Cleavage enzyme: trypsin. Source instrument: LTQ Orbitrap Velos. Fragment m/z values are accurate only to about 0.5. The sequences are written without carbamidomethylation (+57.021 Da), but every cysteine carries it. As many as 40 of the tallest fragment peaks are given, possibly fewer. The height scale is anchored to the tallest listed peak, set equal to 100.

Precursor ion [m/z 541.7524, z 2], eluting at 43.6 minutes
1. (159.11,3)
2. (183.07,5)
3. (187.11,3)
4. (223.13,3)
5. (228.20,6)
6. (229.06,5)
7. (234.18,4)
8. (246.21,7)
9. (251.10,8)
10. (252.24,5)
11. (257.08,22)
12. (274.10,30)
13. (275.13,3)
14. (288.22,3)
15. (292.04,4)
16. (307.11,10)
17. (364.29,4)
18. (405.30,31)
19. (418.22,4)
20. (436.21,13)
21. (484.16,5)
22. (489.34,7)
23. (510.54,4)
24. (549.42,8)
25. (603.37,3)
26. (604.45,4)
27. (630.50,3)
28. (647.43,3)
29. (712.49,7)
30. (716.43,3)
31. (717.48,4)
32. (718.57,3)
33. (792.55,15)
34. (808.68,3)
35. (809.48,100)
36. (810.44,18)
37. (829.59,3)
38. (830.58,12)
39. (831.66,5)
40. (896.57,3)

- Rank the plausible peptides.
  WSPYIECK
Confidence in the match: 99%

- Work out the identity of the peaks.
  307.11 → y2
436.21 → y3
549.42 → y4
712.49 → y5
809.48 → y6
405.30 → y6^2+
896.57 → y7
274.10 → b2
647.43 → b5
418.22 → y3-18
792.55 → y6-17
257.08 → b2-17
246.21 → a2
810.44 → y6 isotope

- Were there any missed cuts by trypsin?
  It has none.

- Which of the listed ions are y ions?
  y2, y3, y4, y5, y6 and y7.